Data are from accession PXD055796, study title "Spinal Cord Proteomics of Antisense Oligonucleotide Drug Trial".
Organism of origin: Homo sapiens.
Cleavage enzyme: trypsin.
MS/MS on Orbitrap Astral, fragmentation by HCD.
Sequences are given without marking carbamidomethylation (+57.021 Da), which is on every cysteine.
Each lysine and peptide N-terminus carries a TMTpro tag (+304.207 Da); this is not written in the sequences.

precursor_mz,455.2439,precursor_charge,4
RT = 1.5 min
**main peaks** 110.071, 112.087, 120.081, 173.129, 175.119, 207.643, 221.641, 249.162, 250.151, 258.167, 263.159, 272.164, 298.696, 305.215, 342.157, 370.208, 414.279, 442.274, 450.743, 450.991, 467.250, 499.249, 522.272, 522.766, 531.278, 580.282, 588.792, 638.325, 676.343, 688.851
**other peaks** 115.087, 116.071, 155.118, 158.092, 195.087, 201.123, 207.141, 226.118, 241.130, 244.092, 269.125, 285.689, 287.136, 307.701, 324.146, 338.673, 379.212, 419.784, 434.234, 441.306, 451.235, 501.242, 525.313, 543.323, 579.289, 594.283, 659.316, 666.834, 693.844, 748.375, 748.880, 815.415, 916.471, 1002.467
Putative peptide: HTVDQTRPGAFER (near certain)
PTMs: only the fixed ones; Molecular formula: C72[13C]7H125N23[15N]2O24; Explained intensity: 73%; Backbone bonds with an ion: 10 of 12; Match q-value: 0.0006; Source protein: Prolow-density lipoprotein receptor-related protein 1 (LRP1, Q07954); Position in protein: 2310-2322; Precursor neutral mass: 1816.946 Da; Residues whose order the peaks leave open: T6-R7, F11-E12
Peak labels: immonium H 110.07 | immonium R-17 112.09 | immonium F 120.08 | y1-17 158.09 | TV-28 internal 173.13 | y1 175.12 | TV internal 201.12 | b1(2+) 221.64 | y3(2+) 226.12 | DQ internal 244.09 | b2-18(2+) 263.16 | b2(2+) 272.16 | y2-17 287.14 | tag ion 305.22 | y6(2+) 338.67 | b4-18(2+) 370.21 | b4(2+) 379.21 | a1 414.28 | b5-18(2+) 434.23 | b1 442.27 | precursor-18(4+) 450.74 | precursor-17(4+) 450.99 | y3 451.24 | y8(2+) 467.25 | DQTR internal 501.24 | y4 522.27 | y9-17(2+) 522.77 | b2-18 525.31 | y9(2+) 531.28 | b2 543.32 | y5 579.29 | y10-17(2+) 580.28 | y10(2+) 588.79 | y11(2+) 638.33 | y6-17 659.32 | y6 676.34 | y12(2+) 688.85 | y7-17 815.42 | y8-17 916.47